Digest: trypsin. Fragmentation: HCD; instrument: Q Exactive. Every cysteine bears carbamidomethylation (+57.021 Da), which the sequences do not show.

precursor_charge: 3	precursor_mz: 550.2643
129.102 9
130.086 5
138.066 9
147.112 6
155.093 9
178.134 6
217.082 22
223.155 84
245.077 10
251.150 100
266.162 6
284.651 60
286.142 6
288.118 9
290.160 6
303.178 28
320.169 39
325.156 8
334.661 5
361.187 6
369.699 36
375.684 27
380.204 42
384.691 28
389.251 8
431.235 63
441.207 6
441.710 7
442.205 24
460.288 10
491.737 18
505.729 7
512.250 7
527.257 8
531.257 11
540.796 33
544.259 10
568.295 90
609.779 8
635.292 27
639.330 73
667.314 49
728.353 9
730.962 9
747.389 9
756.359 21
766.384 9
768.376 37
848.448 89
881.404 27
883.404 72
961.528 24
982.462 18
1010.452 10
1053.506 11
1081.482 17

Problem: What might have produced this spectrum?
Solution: HK(gg)SEAVDEAHQQR
How sure: confident

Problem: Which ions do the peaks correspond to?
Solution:
217.08  internal-SE
245.08  internal-DE
284.65  y4^2
286.14  internal-AVD
288.12  internal-SEA
303.18  y2
320.17  y5^2
325.16  b5-H2O^2
375.68  y6-H2O^2
380.20  b2
384.69  y6^2
431.24  y3
441.21  b7^2
442.21  y7^2
491.74  y8^2
505.73  b8^2
527.26  y9^2
544.26  parent-H2O^3
568.30  y4
609.78  b10^2
635.29  y11^2
639.33  y5
667.31  b5
756.36  y12^2
766.38  b6
768.38  y6
881.40  b7
883.40  y7
982.46  y8
1010.45  b8
1053.51  y9
1081.48  b9

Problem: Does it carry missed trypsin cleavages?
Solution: No site was missed.

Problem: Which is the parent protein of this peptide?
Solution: H-2 class I histocompatibility antigen, D-37 alpha chain (H2-T23, P06339), residues 165 to 177.